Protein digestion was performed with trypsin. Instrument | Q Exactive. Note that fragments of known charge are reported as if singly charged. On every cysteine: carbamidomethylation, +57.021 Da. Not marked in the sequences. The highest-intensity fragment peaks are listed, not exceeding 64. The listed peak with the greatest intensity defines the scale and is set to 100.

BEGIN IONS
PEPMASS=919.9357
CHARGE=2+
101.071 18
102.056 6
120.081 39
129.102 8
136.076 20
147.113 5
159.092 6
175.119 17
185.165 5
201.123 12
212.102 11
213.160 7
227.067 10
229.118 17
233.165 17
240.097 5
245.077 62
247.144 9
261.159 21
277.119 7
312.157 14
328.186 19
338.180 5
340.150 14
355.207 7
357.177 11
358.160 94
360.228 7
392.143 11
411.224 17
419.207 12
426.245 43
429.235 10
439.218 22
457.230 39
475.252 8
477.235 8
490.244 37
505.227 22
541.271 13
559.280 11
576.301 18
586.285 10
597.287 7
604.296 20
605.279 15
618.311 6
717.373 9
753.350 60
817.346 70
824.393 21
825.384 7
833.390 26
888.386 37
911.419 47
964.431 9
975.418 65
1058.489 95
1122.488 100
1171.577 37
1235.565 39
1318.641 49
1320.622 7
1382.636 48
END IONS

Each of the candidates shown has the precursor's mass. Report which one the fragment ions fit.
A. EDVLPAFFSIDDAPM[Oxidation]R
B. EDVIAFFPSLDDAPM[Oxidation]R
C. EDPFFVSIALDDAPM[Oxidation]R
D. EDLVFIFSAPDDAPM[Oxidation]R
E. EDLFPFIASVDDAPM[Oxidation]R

D, namely EDLVFIFSAPDDAPM[Oxidation]R.

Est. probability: 0.99
Fragment matches: a1 at 102.056 | F immonium at 120.081 | y1 at 175.119 | int. LV-CO at 185.165 | int. DL-CO at 201.123 | int. LV at 213.160 | b2-H2O at 227.067 | int. DL at 229.118 | int. FI-CO at 233.165 | b2 at 245.077 | int. VF at 247.144 | int. FI at 261.159 | int. DLV at 328.186 | b3-H2O at 340.150 | y3-CH4SO at 355.207 | b3 at 358.160 | int. LVF at 360.228 | y3 at 419.207 | y4-CH4SO at 426.245 | a4 at 429.235 | b4-H2O at 439.218 | b4 at 457.230 | int. DLVF at 475.252 | y4 at 490.244 | y5-CH4SO at 541.271 | a5 at 576.301 | b5-H2O at 586.285 | b5 at 604.296 | y7-CH4SO at 753.350 | y7 at 817.346 | y8-CH4SO at 824.393 | y8 at 888.386 | precursor-NH3²⁺ at 911.419 | y9 at 975.418 | y10-CH4SO at 1058.489 | y10 at 1122.488 | y11-CH4SO at 1171.577 | y11 at 1235.565 | y12-CH4SO at 1318.641 | y12 at 1382.636